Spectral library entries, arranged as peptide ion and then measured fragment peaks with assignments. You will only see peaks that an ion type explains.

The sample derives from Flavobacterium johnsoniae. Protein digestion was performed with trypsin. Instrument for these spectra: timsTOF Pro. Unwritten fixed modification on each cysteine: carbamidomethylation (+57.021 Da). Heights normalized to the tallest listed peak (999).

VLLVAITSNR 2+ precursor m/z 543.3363
213.159 <59> <b(2)>,
284.198 <26> <internal LVA>,
326.244 <147> <b(3)>,
376.197 <34> <y(3)>,
397.282 <53> <internal LLVA>,
425.310 <35> <b(4)>,
460.216 <13> <y(4)-NH3>,
477.242 <216> <y(4)>,
496.351 <44> <b(5)>,
572.314 <14> <y(5)-H2O>,
590.326 <300> <y(5)>,
609.437 <13> <b(6)>,
661.363 <999> <y(6)>,
710.485 <13> <b(7)>,
742.425 <15> <y(7)-H2O>,
760.433 <674> <y(7)>,
873.516 <542> <y(8)>,
986.590 <32> <y(9)>
Estimated confidence: very strong, 99%

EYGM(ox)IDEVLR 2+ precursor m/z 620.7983
265.119 <121> <a(2)>,
275.105 <26> <b(2)-H2O>,
288.201 <25> <y(2)>,
318.144 <32> <internal GM(ox)I>,
332.123 <78> <b(3)-H2O>,
387.270 <90> <y(3)>,
479.160 <302> <b(4)-H2O>,
498.296 <87> <y(4)-H2O>,
516.313 <198> <y(4)>,
546.254 <35> <b(5)-CH4SO>,
631.338 <999> <y(5)>,
744.420 <863> <y(6)>,
891.444 <71> <y(7)>,
948.487 <666> <y(8)>,
1111.550 <199> <y(9)>
Estimated confidence: very strong, 99%

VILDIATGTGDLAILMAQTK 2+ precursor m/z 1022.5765
326.246 <82> <b(3)>,
331.161 <139> <internal ATGT>,
413.242 <118> <internal LDIA>,
441.269 <582> <b(4)>,
447.253 <796> <y(4)>,
554.351 <999> <b(5)>,
578.297 <353> <y(5)>,
691.387 <457> <y(6)>,
701.381 <109> <y(14)-H2O++>,
708.440 <95> <b(7)-H2O>,
726.442 <565> <b(7)>,
765.452 <288> <b(8)-H2O>,
783.463 <77> <b(8)>,
793.444 <130> <y(16)-H2O++>,
804.468 <107> <y(7)>,
884.494 <199> <b(9)>,
1013.563 <192> <precursor-H2O++>,
1160.638 <241> <y(11)>,
1419.750 <141> <y(14)>
Estimated confidence: very strong, 99%